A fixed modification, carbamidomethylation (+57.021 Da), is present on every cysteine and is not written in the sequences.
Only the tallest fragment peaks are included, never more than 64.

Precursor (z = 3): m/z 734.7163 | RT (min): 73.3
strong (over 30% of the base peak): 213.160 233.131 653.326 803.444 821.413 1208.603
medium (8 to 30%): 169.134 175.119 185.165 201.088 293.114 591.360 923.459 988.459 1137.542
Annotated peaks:
* 175.12 = y1
* 185.17 = a2
* 201.09 = int. AE
* 213.16 = b2
* 591.36 = y5
* 803.44 = y7
* 923.46 = y8-NH3
Call: VLAELHQIDNEHPDFVAVR
Certainty: 0.60
Other possibilities: anything else (prob. 0.40)
Neutral mass: 2201.127 Da

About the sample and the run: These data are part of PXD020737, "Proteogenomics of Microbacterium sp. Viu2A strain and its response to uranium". The sample comes from Microbacterium sp. Conditions of this sample: strain: Viu2A. Protease: trypsin. The instrument used was Q Exactive HF.